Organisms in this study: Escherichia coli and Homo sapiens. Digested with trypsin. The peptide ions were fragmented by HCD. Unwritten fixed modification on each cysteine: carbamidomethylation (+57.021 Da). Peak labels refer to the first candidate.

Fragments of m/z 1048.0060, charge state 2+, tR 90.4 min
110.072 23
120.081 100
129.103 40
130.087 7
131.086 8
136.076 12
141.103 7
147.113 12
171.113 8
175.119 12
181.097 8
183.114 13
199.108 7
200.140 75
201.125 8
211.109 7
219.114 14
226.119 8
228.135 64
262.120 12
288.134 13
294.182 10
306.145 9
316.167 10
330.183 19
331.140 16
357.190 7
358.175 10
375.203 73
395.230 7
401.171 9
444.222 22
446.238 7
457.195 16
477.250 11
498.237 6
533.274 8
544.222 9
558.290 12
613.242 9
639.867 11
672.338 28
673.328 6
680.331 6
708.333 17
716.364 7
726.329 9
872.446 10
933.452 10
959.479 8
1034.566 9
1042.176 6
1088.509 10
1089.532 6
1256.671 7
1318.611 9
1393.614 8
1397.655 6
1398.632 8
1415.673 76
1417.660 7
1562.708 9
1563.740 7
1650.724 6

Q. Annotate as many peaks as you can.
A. 147.113 = y1+ +K, 294.182 = y2+ +F, 395.230 = y3+ +T, 558.290 = y4+ +Y, 672.338 = y5+ +N, 872.446 = y7+ +SI, 959.479 = y8+ +S, 1088.509 = y9+ +E, 1318.611 = y11+ +TE, 1415.673 = y12+ +P, 708.333 = y12++, 1562.708 = y13+ +F, 228.135 = b2+ +NL, 375.203 = b3+ +F, 446.238 = b4+ +A, 533.274 = b5+ +S, 680.331 = b6+ +F, 129.103 = y1-H2O+, 130.087 = y1-NH3+, 1397.655 = y12-H2O+, 1398.632 = y12-NH3+, 211.109 = b2-NH3+, 357.190 = b3-H2O+, 358.175 = b3-NH3+, 200.140 = a2+, 171.113 = int PT-CO, 181.097 = int PT-H2O, 183.114 = int SI-H2O, 199.108 = int PT, 201.125 = int SI, 219.114 = int FA, 288.134 = int FAS-H2O, 306.145 = int FAS, 457.195 = int PTEE, 544.222 = int PTEES, 120.081 = imm(F), 136.076 = imm(Y)

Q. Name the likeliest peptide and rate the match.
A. NLFASFPTEESSINYTFK
Estimated probability: 99%

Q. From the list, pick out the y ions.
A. y1, y2, y3, y4, y5, y7, y8, y9, y11, y12 and y13.

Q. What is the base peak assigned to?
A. m/z: 120.081 | Ion: imm(F) | Description: the immonium ion of phenylalanine

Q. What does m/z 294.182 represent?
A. The ion at m/z 294.182 is y2+, corresponding to the last 2 residues (FK), charge 1+.

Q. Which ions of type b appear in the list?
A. b2, b3, b4, b5 and b6.